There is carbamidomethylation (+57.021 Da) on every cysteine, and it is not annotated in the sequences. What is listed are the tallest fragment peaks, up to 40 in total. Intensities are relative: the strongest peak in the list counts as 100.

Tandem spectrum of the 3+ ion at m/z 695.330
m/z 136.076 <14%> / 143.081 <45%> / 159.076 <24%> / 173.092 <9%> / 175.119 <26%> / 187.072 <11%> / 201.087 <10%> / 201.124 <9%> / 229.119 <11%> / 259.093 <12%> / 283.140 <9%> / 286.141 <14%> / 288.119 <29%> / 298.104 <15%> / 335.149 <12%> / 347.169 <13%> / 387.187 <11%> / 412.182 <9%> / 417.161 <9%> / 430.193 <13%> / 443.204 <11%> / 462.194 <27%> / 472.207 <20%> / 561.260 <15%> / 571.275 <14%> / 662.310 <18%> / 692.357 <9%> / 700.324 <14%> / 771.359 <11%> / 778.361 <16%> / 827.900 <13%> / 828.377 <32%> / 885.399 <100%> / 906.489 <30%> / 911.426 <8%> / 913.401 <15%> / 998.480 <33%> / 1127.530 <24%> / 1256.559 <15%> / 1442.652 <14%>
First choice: AATGEVIS[Formyl]AEELGGAEVHCR
Match confidence: 0.85
Other possibilities: none of these, probability 0.15
Molecular formula: C85H138N26O33S; Theoretical neutral mass: 2082.9640 Da; Intensity explained: 75%; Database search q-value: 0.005; From protein: Propionyl CoA carboxylase beta subunit (lpg1827, Q5ZUH1)
Ions assigned: 175.12 is y1, 335.15 is y2, 472.21 is y3, 571.28 is y4, 286.14 is y4^2, 700.32 is y5, 771.36 is y6, 828.38 is y7, 885.40 is y8, 443.20 is y8^2, 998.48 is y9, 1127.53 is y10, 1256.56 is y11, 778.36 is y14^2, 827.90 is y15^2, 143.08 is b2, 430.19 is b5, 283.14 is b4-18, 412.18 is b5-18, 159.08 is TG internal, 173.09 is AT internal, 187.07 is GE internal, 201.09 is AE internal, 201.12 is EV-28 internal, 229.12 is EV internal, 259.09 is EE internal, 288.12 is TGE internal, 387.19 is TGEV internal

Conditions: The study's record names Legionella pneumophila subsp. pneumophila and Legionella pneumophila subsp. pneumophila str. Philadelphia 1. Conditions of this sample: strain: Philadelphia 1 (ATCC 33152); extract: StrepXT affinity purification, SDS-PAGE gel band. The peptides come from proteins digested with trypsin. MS instrument: Orbitrap Exploris 240.